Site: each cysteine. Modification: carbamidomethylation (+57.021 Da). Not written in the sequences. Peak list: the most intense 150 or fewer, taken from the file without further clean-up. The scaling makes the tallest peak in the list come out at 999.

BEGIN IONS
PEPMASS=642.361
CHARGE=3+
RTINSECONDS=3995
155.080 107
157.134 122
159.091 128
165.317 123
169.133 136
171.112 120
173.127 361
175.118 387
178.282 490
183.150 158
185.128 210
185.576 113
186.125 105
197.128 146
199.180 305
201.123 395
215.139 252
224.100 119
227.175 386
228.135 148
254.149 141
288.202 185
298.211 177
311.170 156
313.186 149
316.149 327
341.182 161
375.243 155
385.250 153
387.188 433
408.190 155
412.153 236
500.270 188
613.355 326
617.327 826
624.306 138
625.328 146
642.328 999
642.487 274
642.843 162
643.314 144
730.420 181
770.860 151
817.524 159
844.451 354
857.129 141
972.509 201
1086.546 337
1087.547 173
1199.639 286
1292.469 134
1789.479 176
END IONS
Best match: SDIAILLINQNIAEEIR [confident, 99%]
Modifications: none | Theoretical neutral mass: 1924.0629 Da | Bond coverage: 11 of 16 | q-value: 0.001 | Stretches of unproven order: S1-I3, N11-I12, A13-E15
Fragment ions: 175.118 (y1), 288.202 (y2), 298.211 (int IAI), 316.149 (b3), 387.188 (b4), 500.270 (b5), 613.355 (b6), 617.327 (y5), 844.451 (y7), 972.509 (y8), 1086.546 (y9), 1087.547 (y9 13C), 1199.639 (y10)

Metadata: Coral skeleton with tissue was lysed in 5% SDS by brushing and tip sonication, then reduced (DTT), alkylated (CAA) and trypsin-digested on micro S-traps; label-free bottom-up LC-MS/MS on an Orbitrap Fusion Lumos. The sample: organism: Dichocoenia stokesii; material: coral nubbin (tissue with skeleton). The protein sample was treated with trypsin for digestion. Tandem mass spectra were obtained on Orbitrap Fusion Lumos.